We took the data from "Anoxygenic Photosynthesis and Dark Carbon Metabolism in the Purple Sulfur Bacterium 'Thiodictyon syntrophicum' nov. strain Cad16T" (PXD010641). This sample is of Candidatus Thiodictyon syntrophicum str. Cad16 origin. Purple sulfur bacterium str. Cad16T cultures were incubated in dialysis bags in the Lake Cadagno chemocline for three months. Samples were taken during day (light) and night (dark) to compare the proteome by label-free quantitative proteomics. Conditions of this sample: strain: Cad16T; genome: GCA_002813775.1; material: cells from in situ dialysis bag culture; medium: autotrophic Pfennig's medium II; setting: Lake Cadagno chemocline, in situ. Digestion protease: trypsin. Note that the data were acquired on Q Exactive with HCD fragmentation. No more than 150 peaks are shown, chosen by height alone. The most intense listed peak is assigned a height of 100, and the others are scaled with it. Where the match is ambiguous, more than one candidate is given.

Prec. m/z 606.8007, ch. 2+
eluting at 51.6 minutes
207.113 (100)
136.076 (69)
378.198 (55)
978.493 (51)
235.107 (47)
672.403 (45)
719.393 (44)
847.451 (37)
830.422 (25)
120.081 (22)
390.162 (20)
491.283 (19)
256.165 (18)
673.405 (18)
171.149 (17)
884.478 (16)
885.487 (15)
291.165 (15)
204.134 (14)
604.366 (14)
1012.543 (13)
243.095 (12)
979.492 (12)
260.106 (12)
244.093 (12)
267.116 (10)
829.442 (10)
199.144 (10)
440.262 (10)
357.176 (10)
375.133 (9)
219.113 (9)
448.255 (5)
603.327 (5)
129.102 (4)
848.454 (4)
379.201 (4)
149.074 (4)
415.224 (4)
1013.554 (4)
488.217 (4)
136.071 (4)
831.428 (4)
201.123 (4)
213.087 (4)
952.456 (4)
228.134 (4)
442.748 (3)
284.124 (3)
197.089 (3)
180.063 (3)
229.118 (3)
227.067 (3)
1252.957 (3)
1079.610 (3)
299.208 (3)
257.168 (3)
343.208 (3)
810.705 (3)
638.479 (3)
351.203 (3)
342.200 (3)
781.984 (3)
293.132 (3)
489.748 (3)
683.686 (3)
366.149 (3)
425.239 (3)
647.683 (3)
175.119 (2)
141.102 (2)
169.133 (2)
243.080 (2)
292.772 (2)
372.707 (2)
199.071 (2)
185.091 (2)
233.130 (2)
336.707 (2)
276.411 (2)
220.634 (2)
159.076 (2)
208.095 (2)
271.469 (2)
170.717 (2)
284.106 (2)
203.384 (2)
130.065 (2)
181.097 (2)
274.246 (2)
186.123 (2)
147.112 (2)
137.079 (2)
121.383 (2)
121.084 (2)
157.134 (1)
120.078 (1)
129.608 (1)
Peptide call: AYMQDLISSGK [almost certain, 99%]
Molecular formula: C52H85N13O18S; Mass error: +1.0 ppm; Matched intensity: 62%; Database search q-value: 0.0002; Source protein: Poly(3-hydroxyalkanoate) polymerase subunit PhaE (THSYN_06905, A0A2K8UGH2); Residues: 204-214; Precursor neutral mass: 1211.587 Da; Order taken from the database: A1-Y2
Assigned peaks: y1 = 147.11, y2 = 204.13, y3 = 291.17, y4 = 378.20, y5 = 491.28, y6 = 604.37, y7 = 719.39, y8 = 847.45, y9 = 978.49, y9²⁺ = 489.75, b2 = 235.11, b3 = 366.15, y1-H2O = 129.10, y2-H2O = 186.12, y8-H2O = 829.44, y8-NH3 = 830.42, y8-H2O²⁺ = 415.22, a2 = 207.11, internal-IS = 201.12, internal-DL = 229.12, internal-QD = 244.09, internal-MQ = 260.11, internal-DLI = 342.20, internal-QDL = 357.18, internal-MQD = 375.13, internal-MQDL = 488.22, Y immonium = 136.08, Y immonium M+1 = 137.08, y4 M+1 = 379.20, y8-NH3 M+1 = 831.43, y8 M+1 = 848.45, y9 M+1 = 979.49